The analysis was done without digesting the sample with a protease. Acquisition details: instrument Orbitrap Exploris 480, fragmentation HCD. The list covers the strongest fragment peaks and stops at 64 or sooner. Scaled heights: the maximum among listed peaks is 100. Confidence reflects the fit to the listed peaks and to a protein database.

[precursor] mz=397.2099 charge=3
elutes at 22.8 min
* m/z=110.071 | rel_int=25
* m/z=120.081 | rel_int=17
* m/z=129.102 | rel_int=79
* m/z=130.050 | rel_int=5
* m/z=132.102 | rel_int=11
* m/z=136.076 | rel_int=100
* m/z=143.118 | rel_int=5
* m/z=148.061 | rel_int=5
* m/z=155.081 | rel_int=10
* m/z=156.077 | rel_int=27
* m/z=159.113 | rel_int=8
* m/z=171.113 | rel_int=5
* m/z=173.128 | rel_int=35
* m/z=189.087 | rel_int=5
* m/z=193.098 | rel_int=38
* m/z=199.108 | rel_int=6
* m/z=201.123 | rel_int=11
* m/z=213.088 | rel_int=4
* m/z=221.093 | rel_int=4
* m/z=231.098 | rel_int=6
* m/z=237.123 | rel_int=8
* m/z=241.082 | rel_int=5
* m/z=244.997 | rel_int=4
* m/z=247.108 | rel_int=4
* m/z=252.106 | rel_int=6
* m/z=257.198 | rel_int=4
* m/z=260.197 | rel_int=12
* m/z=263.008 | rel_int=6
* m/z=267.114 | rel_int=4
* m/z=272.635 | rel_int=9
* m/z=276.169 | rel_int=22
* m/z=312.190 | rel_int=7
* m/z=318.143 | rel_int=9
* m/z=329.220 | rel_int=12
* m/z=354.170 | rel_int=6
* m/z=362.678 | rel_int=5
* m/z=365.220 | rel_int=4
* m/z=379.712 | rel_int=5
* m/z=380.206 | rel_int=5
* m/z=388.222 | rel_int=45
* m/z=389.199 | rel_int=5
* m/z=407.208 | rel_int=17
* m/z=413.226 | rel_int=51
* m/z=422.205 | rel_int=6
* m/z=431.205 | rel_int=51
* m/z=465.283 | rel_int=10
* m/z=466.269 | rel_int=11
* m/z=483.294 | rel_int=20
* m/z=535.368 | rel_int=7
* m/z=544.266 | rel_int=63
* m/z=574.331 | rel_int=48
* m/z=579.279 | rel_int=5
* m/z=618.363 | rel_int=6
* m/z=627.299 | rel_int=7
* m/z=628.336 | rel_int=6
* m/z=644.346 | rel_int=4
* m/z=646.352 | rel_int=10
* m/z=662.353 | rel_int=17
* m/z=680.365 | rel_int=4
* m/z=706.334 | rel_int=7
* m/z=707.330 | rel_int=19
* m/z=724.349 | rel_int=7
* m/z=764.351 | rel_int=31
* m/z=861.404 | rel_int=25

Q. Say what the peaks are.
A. 110.071 = imm(H), 136.076 = imm(Y), 155.081 = int PG, 156.077 = y(1), 173.128 = int SL-CO, 193.098 = int GY-CO, 199.108 = b(2)-NH3, 201.123 = int SL, 221.093 = int GY, 272.635 = y(4)²⁺, 312.190 = b(3)-NH3, 318.143 = int PGY, 329.220 = b(3), 354.170 = y(5)²⁺, 389.199 = b(7)²⁺, 413.226 = y(3), 422.205 = y(7)-H2O²⁺, 431.205 = y(7)²⁺, 465.283 = b(5)-H2O, 466.269 = b(5)-NH3, 483.294 = b(5), 544.266 = y(4), 618.363 = a(6), 646.352 = b(6), 706.334 = int PGYMTR, 707.330 = y(5), 764.351 = y(6), 861.404 = y(7)

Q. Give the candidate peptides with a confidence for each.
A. KSLPGYMTRH 0.99

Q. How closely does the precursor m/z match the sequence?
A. The theoretical m/z is 397.2097, which gives an error of +0.4 ppm.

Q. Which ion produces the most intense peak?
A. The ion imm(Y) gives the peak at m/z 136.076; it corresponds to the immonium ion of tyrosine.

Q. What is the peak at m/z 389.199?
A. That's b(7)²⁺ at m/z 389.199, in other words the first 7 residues (KSLPGYM), charge 2+.

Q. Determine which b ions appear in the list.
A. b3, b5, b6 and b7.